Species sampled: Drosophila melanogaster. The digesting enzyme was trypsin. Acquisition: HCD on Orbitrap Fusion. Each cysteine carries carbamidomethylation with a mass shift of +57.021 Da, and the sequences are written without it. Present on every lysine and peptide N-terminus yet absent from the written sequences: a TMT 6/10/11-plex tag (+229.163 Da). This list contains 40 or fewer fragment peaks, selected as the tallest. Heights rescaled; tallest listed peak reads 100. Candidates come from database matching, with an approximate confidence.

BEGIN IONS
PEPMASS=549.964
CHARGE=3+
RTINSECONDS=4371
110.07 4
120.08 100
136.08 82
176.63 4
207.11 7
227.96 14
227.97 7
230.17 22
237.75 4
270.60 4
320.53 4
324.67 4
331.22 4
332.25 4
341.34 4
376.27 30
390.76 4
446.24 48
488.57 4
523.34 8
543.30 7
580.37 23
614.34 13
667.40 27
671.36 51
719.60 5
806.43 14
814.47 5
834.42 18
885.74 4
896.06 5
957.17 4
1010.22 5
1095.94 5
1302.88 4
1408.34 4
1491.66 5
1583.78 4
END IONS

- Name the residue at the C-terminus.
  Residue: lysine (K).

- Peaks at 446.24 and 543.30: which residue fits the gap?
  Taking the difference yields 97.06, in agreement with proline (P), residue mass 97.05.

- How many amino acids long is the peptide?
  Its length is 11 residues.

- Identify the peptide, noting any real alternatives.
  TDPAGYFSGFK - very strong, 99%

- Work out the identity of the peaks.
  m/z 120.08: Imm-F
m/z 136.08: Imm-Y
m/z 230.17: intact tag
m/z 331.22: b1
m/z 376.27: y1
m/z 446.24: b2
m/z 523.34: y2
m/z 543.30: b3
m/z 580.37: y3
m/z 614.34: b4
m/z 667.40: y4
m/z 671.36: b5
m/z 806.43: a6
m/z 814.47: y5
m/z 834.42: b6

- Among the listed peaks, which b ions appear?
  b1, b2, b3, b4, b5 and b6.

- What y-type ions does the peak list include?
  y1, y2, y3, y4 and y5.

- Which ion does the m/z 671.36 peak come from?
  The ion at m/z 671.36 is b5, corresponding to the first 5 residues (TDPAG), charge 1+.

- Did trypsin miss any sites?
  Missed sites: 0.